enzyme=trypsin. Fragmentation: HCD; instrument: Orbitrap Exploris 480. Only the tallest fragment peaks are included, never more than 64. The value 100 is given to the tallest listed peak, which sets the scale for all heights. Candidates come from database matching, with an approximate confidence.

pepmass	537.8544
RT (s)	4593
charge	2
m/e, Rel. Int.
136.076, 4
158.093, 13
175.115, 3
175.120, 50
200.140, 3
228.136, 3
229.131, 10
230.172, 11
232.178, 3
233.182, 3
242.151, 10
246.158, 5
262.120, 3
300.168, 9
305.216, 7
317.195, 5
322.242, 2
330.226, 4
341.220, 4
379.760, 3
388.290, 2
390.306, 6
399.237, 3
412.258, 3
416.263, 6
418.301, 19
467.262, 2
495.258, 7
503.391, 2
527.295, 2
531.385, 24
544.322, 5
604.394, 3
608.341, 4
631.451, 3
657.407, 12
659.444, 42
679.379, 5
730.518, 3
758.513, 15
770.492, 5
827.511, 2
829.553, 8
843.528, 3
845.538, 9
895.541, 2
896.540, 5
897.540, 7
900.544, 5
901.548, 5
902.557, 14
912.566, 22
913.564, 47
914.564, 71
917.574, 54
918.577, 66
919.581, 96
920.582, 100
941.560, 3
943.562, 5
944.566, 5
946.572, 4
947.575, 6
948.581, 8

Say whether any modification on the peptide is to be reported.
Yes. To be listed: a TMTpro tag on the N-terminus.

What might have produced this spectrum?
[TMTpro]-LLQVAAR [confident, 99%]

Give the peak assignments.
y1-NH3+ (158.093); y1+ (175.120); y2-NH3+ (229.131); int VAA (242.151); y2+ (246.158); y3-NH3+ (300.168); cleaved tag (305.216); y3+ (317.195); int LQV (341.220); a1+ (390.306); y4-NH3+ (399.237); int LQVA (412.258); y4+ (416.263); b1+ (418.301); a2+ (503.391); y5-NH3+ (527.295); b2+ (531.385); y5+ (544.322); a3+ (631.451); y6+ (657.407); b3+ (659.444); a4+ (730.518); b4+ (758.513); b5+ (829.553)